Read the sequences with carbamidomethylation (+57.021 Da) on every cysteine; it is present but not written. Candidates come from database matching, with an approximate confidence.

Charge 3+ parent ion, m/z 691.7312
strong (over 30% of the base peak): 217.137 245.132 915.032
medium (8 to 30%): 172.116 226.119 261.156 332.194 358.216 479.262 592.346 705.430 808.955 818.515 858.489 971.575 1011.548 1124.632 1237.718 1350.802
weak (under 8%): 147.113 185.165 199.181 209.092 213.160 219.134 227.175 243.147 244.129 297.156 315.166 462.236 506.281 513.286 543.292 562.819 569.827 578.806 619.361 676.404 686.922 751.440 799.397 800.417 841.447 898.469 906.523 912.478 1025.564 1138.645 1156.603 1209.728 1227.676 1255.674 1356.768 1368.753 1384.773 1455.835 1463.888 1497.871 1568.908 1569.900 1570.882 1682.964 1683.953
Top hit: MLLVDELRDAVLLLFANK (confidence 99%)
Chemical formula: C95H161N23O26S | Calculated monoisotopic mass: 2072.1704 Da | Precursor error: +0.7 ppm | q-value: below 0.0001 | Protein: ADP-ribosylation factor 4 (ARF4, P18085) | Position in protein: 110-127 | Taxon: Homo sapiens | Observed mass: 2072.172 Da
Annotated peaks:
y1 +K	147.113
y2 +N	261.156
y3 +A	332.194
y4 +F	479.262
y5 +L	592.346
y6 +L	705.430
y7 +L	818.515
y12²⁺	686.922
y13²⁺ +E	751.440
y14²⁺ +D	808.955
y15²⁺ +V	858.489
y16²⁺ +L	915.032
y17²⁺ +L	971.575
b2 +ML	245.132
b3 +L	358.216
b9²⁺	543.292
b10 +A	1156.603
b10²⁺	578.806
b11 +V	1255.674
b12 +L	1368.753
y2-H2O	243.147
y2-NH3	244.129
y3-NH3	315.166
y4-NH3	462.236
y16-NH3²⁺	906.523
a2	217.137
a11	1227.676
LV-CO internal	185.165
LL-CO internal	199.181
LV internal	213.160
LL internal	227.175

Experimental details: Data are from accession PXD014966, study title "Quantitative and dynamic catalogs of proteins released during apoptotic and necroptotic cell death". The analysed material came from Homo sapiens. Recorded for this sample: treatment: vehicle (DMSO); time: 7 h; method: label-free. For digestion, trypsin was used. Tandem mass spectra were obtained by HCD.